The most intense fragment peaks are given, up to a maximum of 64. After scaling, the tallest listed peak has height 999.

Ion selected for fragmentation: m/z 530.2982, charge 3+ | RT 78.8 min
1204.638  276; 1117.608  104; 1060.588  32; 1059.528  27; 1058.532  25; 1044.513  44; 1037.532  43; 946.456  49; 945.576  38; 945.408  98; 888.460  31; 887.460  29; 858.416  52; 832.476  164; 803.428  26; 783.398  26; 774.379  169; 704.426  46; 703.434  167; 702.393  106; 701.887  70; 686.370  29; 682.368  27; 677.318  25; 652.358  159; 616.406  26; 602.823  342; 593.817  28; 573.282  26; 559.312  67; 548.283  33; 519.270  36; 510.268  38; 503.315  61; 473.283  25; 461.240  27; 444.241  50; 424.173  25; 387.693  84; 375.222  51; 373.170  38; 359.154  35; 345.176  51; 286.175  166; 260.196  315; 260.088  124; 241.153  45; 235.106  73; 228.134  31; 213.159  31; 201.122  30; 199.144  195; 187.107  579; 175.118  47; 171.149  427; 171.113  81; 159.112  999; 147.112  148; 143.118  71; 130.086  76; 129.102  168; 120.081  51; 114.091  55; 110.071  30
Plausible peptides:
1. SVVVSGDIESIKDLK - almost certain
Elemental formula: C69H121N17O25
Calculated mass: 1587.8720 Da
Intensity explained: 76%
Species: Bacillus atrophaeus
Observed mass: 1587.873 Da
Identified fragments: [(159.112, "a2+"), (187.107, "b2+"), (171.149, "internal-VV-CO"), (602.823, "y11++"), (260.196, "y2+"), (1204.638, "y11+"), (199.144, "internal-VV"), (129.102, "y1-H2O+"), (703.434, "y6+"), (286.175, "b3+"), (832.476, "y7+"), (652.358, "y12++"), (147.112, "y1+"), (260.088, "internal-SGD"), (702.393, "y13++ iso1"), (1117.608, "y10+"), (130.086, "y1-NH3+"), (701.887, "y13++"), (559.312, "y10++"), (503.315, "y4+"), (375.222, "y3+"), (444.241, "internal-SIKD"), (373.170, "internal-SGDI"), (359.154, "internal-VSGD"), (1060.588, "y9+"), (201.122, "internal-SI"), (593.817, "y11-H2O++"), (616.406, "y5+"), (473.283, "y8++")]

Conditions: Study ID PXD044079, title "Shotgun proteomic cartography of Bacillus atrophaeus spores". Origin (species): Bacillus atrophaeus ATCC 9372. Sample conditions: strain: ATCC 9372; material: spores; extract: SDS-PAGE single band, trypsin digest. Proteolysis was carried out with trypsin. Which instrument? Q Exactive HF.